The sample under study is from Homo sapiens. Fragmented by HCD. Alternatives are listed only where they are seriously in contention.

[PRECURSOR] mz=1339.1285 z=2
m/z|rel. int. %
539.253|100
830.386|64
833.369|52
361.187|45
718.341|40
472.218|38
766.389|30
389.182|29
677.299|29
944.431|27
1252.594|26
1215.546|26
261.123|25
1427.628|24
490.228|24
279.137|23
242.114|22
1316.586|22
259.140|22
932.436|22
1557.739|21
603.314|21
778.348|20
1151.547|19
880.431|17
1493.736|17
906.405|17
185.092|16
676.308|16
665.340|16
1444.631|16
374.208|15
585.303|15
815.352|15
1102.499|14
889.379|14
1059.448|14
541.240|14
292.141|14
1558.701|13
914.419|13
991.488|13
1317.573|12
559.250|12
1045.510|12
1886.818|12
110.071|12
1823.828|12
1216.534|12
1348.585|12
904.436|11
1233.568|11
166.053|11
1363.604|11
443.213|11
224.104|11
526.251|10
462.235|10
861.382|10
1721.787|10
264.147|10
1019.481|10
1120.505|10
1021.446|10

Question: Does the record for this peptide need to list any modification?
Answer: Yes. To be listed: oxidation on M25.

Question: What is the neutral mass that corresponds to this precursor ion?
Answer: 2676.242 Da = 2 × (m/z − 1.00728).

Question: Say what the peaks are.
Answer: 166.053 [y1] | 279.137 [y2] | 539.253 [y4] | 676.308 [y5] | 830.386 [y7] | 944.431 [y8] | 1059.448 [y9] | 1215.546 [y11] | 1316.586 [y12] | 1444.631 [y13] | 1557.739 [y14] | 906.405 [b9] | 1021.446 [b10] | 1120.505 [b11] | 766.389 [y7-64] | 880.431 [y8-64] | 1151.547 [y11-64] | 1252.594 [y12-64] | 1427.628 [y13-17] | 1493.736 [y14-64] | 559.250 [b6-18] | 1102.499 [b11-18] | 224.104 [PSG-18 internal] | 242.114 [PSG internal] | 292.141 [PGH internal] | 374.208 [PYI internal] | 389.182 [PSGF internal] | 443.213 [LDDV internal] | 490.228 [PSGFT internal] | 603.314 [PSGFTL internal] | 665.340 [PGHPYI internal] | 110.071 [imm(H)]

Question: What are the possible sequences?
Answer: STPSGFTLDDVIQTGVDNPGHPYIM[Oxidation] (firm)

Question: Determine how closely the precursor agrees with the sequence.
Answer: Error +1.8 ppm vs. calculated m/z 1339.1262.

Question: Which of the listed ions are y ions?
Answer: y1, y2, y4, y5, y7, y8, y9, y11, y12, y13 and y14.

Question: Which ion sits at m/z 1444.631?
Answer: For m/z 1444.631, the assignment is y13: the last 13 residues (QTGVDNPGHPYIM), charge 1+.